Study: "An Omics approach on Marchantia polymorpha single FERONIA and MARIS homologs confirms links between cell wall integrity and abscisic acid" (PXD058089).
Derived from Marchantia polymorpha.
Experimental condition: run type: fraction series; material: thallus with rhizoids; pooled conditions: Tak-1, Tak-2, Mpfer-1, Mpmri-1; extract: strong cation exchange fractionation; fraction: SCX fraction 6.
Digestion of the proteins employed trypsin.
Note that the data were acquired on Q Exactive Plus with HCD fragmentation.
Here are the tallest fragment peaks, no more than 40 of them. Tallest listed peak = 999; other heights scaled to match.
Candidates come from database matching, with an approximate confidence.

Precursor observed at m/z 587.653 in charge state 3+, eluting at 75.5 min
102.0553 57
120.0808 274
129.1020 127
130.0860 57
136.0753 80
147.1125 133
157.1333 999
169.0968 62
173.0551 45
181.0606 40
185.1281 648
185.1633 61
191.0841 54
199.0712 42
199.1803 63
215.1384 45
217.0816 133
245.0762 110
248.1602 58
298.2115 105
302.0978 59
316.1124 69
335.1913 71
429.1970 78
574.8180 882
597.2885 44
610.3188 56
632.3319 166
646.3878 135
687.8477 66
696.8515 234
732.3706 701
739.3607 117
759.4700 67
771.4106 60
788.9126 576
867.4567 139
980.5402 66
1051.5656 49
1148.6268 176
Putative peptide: ALLAEDPALKEFQSTK
Probability correct: 99%
Monoisotopic mass: 1759.9356 Da | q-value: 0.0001 | Protein match: Uncharacterized protein (AXG93_698s1210, A0A176VG82) | Location: 36-51 | Precursor neutral mass: 1759.937 Da
Marked peaks:
102.06	E immonium
120.08	F immonium
129.10	y1-18
130.09	y1-17
147.11	y1
157.13	a2
169.10	internal PA
185.13	b2
217.08	internal ED-28
245.08	internal ED
248.16	y2
298.21	b3
316.11	internal AED
335.19	y3
429.20	internal LAED
574.82	y10^2
610.32	y5
632.33	y11^2
687.85	y12-18^2
696.85	y12^2
732.37	y13^2
739.36	y6
788.91	y14^2
867.46	y7
980.54	y8
1148.63	y10